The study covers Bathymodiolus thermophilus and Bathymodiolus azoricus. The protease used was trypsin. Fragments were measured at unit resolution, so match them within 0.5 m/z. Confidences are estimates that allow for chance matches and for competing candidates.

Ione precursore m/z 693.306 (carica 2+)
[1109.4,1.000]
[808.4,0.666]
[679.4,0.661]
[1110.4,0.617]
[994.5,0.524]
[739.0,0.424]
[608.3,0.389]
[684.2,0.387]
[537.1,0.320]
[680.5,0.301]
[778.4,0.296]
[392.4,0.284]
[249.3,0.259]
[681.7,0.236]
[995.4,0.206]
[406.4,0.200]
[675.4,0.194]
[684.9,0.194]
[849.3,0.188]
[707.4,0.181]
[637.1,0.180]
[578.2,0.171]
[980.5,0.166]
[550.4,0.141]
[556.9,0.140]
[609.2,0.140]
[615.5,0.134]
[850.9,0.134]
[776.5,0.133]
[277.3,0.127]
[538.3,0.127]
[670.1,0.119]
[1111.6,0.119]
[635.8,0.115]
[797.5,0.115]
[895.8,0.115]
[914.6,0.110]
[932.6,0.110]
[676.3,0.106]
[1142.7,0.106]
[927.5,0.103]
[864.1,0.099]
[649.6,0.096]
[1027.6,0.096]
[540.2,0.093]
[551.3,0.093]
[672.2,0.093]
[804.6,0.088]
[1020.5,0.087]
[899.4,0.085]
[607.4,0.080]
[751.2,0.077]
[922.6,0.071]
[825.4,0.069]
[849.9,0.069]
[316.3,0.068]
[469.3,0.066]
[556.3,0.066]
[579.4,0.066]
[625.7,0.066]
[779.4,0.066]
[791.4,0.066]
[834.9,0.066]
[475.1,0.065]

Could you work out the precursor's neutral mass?
1384.597 Da, calculated as (m/z − 1.00728) × 2.

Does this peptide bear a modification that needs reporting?
Modifications to report: none.

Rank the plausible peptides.
1) LYDWEAAMDGSK: 0.99

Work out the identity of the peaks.
249.3 a2 | 277.3 b2 | 392.4 b3 | 406.4 y4 | 537.1 y5 | 538.3 y5 isotope | 550.4 a4 | 578.2 b4 | 579.4 b4 isotope | 608.3 y6 | 609.2 y6 isotope | 637.1 y11++ | 679.4 y7 | 680.5 y7 isotope | 684.2 p-H2O++ | 707.4 b5 | 778.4 b6 | 779.4 b6 isotope | 791.4 y8-NH3 | 808.4 y8 | 849.3 b7 | 980.5 b8 | 994.5 y9 | 995.4 y9 isotope | 1109.4 y10 | 1110.4 y10 isotope